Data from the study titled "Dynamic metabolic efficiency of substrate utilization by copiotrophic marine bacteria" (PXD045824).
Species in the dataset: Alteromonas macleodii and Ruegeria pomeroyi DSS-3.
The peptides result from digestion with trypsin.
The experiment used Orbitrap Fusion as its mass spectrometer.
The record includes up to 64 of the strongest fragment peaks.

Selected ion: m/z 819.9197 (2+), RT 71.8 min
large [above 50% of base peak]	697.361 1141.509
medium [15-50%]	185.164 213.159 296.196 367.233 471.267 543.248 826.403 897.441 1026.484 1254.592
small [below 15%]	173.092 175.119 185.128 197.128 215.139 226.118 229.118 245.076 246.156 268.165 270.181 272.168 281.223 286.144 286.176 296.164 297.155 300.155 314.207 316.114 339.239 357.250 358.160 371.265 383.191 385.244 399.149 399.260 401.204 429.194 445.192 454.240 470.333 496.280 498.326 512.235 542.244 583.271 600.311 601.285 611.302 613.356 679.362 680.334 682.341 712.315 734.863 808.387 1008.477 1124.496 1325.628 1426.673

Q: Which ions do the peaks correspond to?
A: y1 +R (175.119), y2 +A (246.156), y4 +PQ (471.267), y5 +E (600.311), y6 +P (697.361), y7 +E (826.403), y8 +A (897.441), y9 +E (1026.484), y10 +D (1141.509), y11 +L (1254.592), y12 +A (1325.628), y13 +T (1426.673), b2 +VL (213.159), b3 +T (314.207), b4 +A (385.244), b5 +L (498.326), b6 +D (613.356), y4-17 (454.240), y6-17 (680.334), y7-18 (808.387), y9-18 (1008.477), b3-18 (296.196), b4-18 (367.233), a2 (185.164), a4 (357.250), a5 (470.333), internal TA (173.092), internal AL (185.128), internal LT-18 (197.128), internal LT (215.139), internal PQ (226.118), internal LD (229.118), internal DE (245.076), internal LTA-18 (268.165), internal LTA (286.176), internal PQA (297.155), internal ALD (300.155), internal DEA (316.114), internal LDE (358.160), internal LTAL (399.260), internal TALD (401.204), internal ALDE (429.194)

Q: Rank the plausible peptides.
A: VLTALDEAEPEPQAR 99%

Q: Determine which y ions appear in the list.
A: y1, y2, y4, y5, y6, y7, y8, y9, y10, y11, y12 and y13.

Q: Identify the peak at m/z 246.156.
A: The peak at m/z 246.156 is the ion y2, which here means the last 2 residues (AR), charge 1+.

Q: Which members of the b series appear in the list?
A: b2, b3, b4, b5 and b6.

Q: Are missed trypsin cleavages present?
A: Missed cleavages: none.